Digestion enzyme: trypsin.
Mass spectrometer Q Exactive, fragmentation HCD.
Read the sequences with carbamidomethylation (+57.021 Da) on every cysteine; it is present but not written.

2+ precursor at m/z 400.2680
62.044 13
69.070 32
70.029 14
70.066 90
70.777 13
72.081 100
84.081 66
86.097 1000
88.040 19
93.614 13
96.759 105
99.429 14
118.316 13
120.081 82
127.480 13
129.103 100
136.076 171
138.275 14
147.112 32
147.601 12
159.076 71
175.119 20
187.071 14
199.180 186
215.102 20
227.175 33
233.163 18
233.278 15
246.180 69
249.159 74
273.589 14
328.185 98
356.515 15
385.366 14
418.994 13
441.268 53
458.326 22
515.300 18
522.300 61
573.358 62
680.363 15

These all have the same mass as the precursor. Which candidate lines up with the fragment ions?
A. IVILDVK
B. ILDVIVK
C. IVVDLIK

Best fit: B
Ion matches (b and y): 2 for A, 6 for B and 1 for C.

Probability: 95%
Fragment assignments: y(1) 147.112, y(2) 246.180, y(4) 458.326, y(5) 573.358, b(2) 227.175, b(4) 441.268, y(1)-H2O 129.103, a(2) 199.180, int. DV 215.102, int. LDV 328.185, imm V 72.081, imm K-NH3 84.081, imm L/I 86.097, imm D 88.040